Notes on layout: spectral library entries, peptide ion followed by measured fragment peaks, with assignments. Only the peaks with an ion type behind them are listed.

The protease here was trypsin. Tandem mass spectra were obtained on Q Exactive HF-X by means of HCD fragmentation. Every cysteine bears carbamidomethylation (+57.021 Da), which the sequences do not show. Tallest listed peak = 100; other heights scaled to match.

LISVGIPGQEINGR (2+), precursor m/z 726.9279
159.115	8	internal SV-CO
173.131	4	internal IS-CO
175.122	4	y1
183.116	4	internal IS-H2O
187.111	10	internal SV
199.183	20	a2
201.126	8	internal IS
215.142	5	internal EI-CO
227.179	14	b2
243.137	5	internal EI
244.134	8	internal SVG
296.201	11	b3-H2O
314.213	7	b3
357.219	10	internal ISVG
395.271	3	b4-H2O
435.732	10	y8 2+
442.309	5	a5
452.294	16	b5-H2O
470.306	12	b5
565.383	3	b6-H2O
773.400	4	y7
853.428	3	y8-NH3
870.455	100	y8
983.541	4	y9
1040.561	20	y10
1226.664	13	y12
Match confidence: 90%

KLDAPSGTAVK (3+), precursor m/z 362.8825
129.104	100	y1-H2O
130.089	31	y1-NH3
147.115	58	y1
159.079	6	internal GT
169.100	9	internal AP
201.127	7	y4-NH3 2+
212.107	17	internal GTA-H2O
224.179	6	b2-H2O
228.174	9	y2-H2O
229.122	12	internal LD
229.146	9	y5-H2O 2+
230.117	9	internal GTA
246.185	28	y2
317.152	6	internal SGTA
317.224	25	y3
330.192	10	y7 2+
339.207	10	b3-H2O
340.193	14	b3-NH3
357.217	15	b3
400.263	25	y4-H2O
410.246	10	b4-H2O
411.231	22	b4-NH3
418.272	12	y4
428.257	97	b4
457.286	9	y5-H2O
475.295	33	y5
544.318	25	y6-H2O
562.327	40	y6
641.369	11	y7-H2O
Match confidence: 99%

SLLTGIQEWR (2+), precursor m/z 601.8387
173.131	100	a2
175.121	14	y1
187.147	9	internal LT-CO
197.131	2	internal LT-H2O
199.183	49	internal LL-CO
201.126	75	b2
215.142	15	internal LT
227.179	16	internal LL
254.153	4	internal LTG-H2O
272.164	3	internal LTG
296.201	9	b3-H2O
314.212	18	b3
361.203	17	y2
397.254	2	b4-H2O
415.260	5	b4
445.233	3	y7 2+
454.273	3	b5-H2O
490.247	8	y3
492.773	7	y8-H2O 2+
501.780	2	y8 2+
592.835	3	p-H2O 2+
618.308	26	y4
731.395	11	y5
788.416	65	y6
871.453	3	y7-H2O
889.465	77	y7
984.539	5	y8-H2O
1002.550	36	y8
Match confidence: 99%

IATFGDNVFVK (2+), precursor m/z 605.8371
120.083	47	Imm-F
129.104	25	y1-H2O
130.088	16	y1-NH3
147.115	35	y1
157.136	90	a2
173.095	13	internal AT
185.131	95	b2
221.132	72	internal TF-CO
231.117	11	internal TF-H2O
246.185	17	y2
249.127	17	internal TF
268.169	19	b3-H2O
286.180	25	b3
386.172	9	internal GDNV
393.255	32	y3
463.249	11	y8 2+
492.326	7	y4
504.770	7	y9-H2O 2+
505.261	8	y9-NH3 2+
540.288	22	y10-H2O 2+
596.833	6	p-H2O 2+
721.400	14	y6
778.420	100	y7
925.491	44	y8
1026.540	50	y9
1079.562	6	y10-H2O
1097.581	25	y10
Match confidence: 99%

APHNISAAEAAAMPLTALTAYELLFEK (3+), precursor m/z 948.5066
104.055	24	Imm-M
129.104	8	y1-H2O
147.115	18	y1
183.152	32	internal PL-CO
211.147	29	internal PL
276.160	14	y2
294.186	41	internal PLT-H2O
312.196	28	internal PLT
383.235	16	internal PLTA
423.226	45	y3
446.225	27	b9 2+
472.742	11	b10-H2O 2+
481.745	99	b10 2+
508.259	10	b11-H2O 2+
517.264	100	b11 2+
533.289	10	b5
536.319	19	y4
552.784	51	b12 2+
597.368	8	internal PLTALT
649.407	16	y5
691.364	16	b7
762.402	15	b8
764.895	10	b16-H2O 2+
778.444	14	y6
795.948	11	y14-H2O 2+
800.414	10	b17-H2O 2+
804.963	17	y14 2+
891.442	18	b9
941.510	35	y7
962.476	24	b10
1012.548	40	y8
1033.521	29	b11
1104.558	76	b12
1113.599	62	y9
1226.687	41	y10
1235.598	71	b13
1297.717	27	y11
1398.763	30	y12
1608.912	69	y14
Match confidence: 99%